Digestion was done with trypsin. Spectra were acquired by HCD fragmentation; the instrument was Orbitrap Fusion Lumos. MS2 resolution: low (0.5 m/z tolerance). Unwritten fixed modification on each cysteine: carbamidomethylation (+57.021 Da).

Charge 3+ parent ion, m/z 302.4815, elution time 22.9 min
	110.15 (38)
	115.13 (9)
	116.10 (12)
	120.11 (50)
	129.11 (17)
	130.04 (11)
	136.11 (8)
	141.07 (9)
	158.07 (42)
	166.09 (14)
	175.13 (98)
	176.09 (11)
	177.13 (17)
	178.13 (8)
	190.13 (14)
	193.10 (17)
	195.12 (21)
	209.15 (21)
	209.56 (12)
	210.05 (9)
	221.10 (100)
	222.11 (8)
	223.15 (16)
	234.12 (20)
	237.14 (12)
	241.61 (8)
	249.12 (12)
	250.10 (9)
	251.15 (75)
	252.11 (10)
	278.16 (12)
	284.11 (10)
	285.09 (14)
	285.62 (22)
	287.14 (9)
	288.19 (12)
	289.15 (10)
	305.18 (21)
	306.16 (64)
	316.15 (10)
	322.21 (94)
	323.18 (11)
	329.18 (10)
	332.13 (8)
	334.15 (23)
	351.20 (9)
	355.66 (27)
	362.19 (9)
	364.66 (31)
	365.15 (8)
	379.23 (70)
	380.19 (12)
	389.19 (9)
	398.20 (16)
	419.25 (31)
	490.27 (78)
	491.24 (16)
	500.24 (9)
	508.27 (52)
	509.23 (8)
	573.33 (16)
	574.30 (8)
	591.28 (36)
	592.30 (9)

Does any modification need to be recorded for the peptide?
Yes, the following: oxidation on M3.

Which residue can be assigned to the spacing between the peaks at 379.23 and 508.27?
The residue mass of glutamate (E) is 129.04, which matches the gap of 129.04.

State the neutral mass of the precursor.
M = (m/z − 1.00728) × 3 = 904.423 Da.

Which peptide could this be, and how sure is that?
LHM(+15.99)EGFR (prob. 98%)

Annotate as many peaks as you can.
175.13,y(1)+
322.21,y(2)+
379.23,y(3)+
508.27,y(4)+
251.15,b(2)+
398.20,b(3)+
305.18,y(2)-NH3+
362.19,y(3)-NH3+
223.15,a(2)+
110.15,H immonium
120.11,F immonium
509.23,y(4)+ M+1